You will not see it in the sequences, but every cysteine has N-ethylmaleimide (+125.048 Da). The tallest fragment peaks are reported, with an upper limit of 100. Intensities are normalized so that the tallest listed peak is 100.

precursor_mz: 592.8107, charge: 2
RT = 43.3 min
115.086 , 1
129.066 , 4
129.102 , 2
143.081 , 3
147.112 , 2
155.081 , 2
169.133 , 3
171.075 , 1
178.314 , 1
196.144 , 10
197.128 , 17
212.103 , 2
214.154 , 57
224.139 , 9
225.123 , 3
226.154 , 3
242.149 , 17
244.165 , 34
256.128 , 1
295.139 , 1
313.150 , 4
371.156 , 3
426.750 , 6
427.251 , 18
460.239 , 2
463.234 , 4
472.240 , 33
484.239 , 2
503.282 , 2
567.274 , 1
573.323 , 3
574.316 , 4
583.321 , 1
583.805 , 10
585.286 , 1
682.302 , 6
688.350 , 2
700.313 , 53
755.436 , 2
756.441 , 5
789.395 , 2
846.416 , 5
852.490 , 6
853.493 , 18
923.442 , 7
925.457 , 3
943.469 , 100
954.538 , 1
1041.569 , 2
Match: QIPGTDLTDPK
ID confidence: firm
Alternatives: -
Calculated monoisotopic mass: 1183.6085 Da
Mass error: -1.4 ppm
Intensity explained: 64%
Cleavages seen: 8 of 10
Order not fixed by the main ion series: Q1-I2, T8-D9
Annotated peaks:
y1 147.11
y2 244.17
y4 460.24
y5 573.32
y6 688.35
y7 789.40
y8 846.42
y9 943.47
y9²⁺ 472.24
b2 242.15
y1-H2O 129.10
y2-H2O 226.15
y9-H2O 925.46
y9-H2O²⁺ 463.23
b2-H2O 224.14
b2-NH3 225.12
b9-H2O 923.44
a2 214.15
prec-H2O²⁺ 583.81
int PG 155.08
int PGT 256.13
int PGTD 371.16
int PGTDL 484.24
int PGTDLT 585.29

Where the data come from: The study covers Yarrowia lipolytica and Rhodotorula toruloides. Recorded for this sample: strain: IFO0880; material: cells; method: label-free data-dependent acquisition, Orbitrap Fusion Lumos. The sample was digested using trypsin. Fragmentation | HCD.